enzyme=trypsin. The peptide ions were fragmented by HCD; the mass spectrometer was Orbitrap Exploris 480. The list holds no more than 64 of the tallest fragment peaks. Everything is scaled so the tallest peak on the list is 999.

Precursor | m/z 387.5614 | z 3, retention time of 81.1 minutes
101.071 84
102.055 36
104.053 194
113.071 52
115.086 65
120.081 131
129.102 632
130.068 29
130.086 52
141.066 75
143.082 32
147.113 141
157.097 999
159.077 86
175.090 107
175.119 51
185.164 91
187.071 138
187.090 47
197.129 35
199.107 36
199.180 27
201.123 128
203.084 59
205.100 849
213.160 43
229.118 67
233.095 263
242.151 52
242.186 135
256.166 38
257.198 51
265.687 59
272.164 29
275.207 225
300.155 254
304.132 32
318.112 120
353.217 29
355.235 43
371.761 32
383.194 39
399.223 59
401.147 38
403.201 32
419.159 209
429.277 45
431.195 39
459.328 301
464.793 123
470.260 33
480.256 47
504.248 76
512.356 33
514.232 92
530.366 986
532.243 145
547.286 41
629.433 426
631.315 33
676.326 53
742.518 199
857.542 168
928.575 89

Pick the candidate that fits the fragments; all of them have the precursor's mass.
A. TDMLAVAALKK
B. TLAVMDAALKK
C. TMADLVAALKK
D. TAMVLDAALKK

C
Matched ions (b and y): 8 for A, 6 for B, 17 for C and 10 for D.

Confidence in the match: 0.99
Interpreted peaks: 104.053 = imm M, 115.086 = internal AA-28, 129.102 = y1-18, 130.086 = y1-17, 143.082 = internal AA, 147.113 = y1, 159.077 = internal AD-28, 175.090 = internal MA-28, 185.164 = internal LV-28, 187.071 = internal AD, 201.123 = internal DL-28, 203.084 = internal MA, 205.100 = a2, 213.160 = internal LV, 229.118 = internal DL, 233.095 = b2, 242.151 = internal VAA, 242.186 = internal LK, 256.166 = internal AAL, 257.198 = y2-18, 265.687 = y5(2+), 275.207 = y2, 300.155 = internal ADL, 304.132 = b3, 318.112 = internal MAD, 355.235 = internal LVAA, 371.761 = y7(2+), 399.223 = internal ADLV, 401.147 = b4-18, 419.159 = b4, 429.277 = y8(2+), 431.195 = internal MADL, 459.328 = y4, 464.793 = y9(2+), 504.248 = a5, 514.232 = b5-18, 530.366 = y5, 532.243 = b5, 629.433 = y6, 631.315 = b6, 742.518 = y7, 857.542 = y8, 928.575 = y9